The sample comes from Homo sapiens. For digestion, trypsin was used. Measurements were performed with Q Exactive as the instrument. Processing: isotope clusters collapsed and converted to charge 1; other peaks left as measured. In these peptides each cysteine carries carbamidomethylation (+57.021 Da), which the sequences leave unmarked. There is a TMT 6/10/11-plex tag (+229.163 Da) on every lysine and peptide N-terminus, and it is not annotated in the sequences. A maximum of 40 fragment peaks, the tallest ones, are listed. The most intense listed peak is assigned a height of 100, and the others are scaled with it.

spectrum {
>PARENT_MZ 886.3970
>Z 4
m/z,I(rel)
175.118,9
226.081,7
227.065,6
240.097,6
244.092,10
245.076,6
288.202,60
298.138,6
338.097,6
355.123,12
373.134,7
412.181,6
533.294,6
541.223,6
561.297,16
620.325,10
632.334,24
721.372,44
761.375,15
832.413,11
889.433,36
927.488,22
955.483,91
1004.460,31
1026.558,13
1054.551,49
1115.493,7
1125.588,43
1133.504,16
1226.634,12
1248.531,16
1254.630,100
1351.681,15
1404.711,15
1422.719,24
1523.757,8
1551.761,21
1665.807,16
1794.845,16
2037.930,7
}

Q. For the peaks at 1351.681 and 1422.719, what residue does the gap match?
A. The gap comes to 71.038. The residue that fits is alanine (A), residue mass 71.037.

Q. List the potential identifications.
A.
* TAMSTPHVAEPAENEQDEQDEN(deam)GAEASADLR (0.99)

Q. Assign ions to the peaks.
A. 1254.630 -> b10, 955.483 -> b7, 288.202 -> y2, 1054.551 -> b8, 721.372 -> b5, 1125.588 -> b9, 889.433 -> y9, 1004.460 -> y10, 1422.719 -> b12, 632.334 -> y6, 927.488 -> a7, 1551.761 -> b13, 1794.845 -> b15, 1133.504 -> y11, 561.297 -> y5, 1248.531 -> y12, 1665.807 -> b14, 1404.711 -> b12-H2O, 1351.681 -> b11, 761.375 -> y7, 1026.558 -> a8, 1226.634 -> a10, 355.123 -> internal ENE-H2O, 832.413 -> y8, 620.325 -> b4, 244.092 -> internal EN, 175.118 -> y1, 1523.757 -> a13, 2037.930 -> b17, 1115.493 -> y11-H2O, 373.134 -> internal ENE, 226.081 -> internal EN-H2O, 541.223 -> internal PAENE, 298.138 -> internal AEP, 245.076 -> internal DE, 412.181 -> internal PAEN, 533.294 -> b3, 227.065 -> internal DE-H2O

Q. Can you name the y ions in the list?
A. y1, y2, y5, y6, y7, y8, y9, y10, y11 and y12.

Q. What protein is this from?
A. Moesin (MSN, P26038), residues 465 to 495.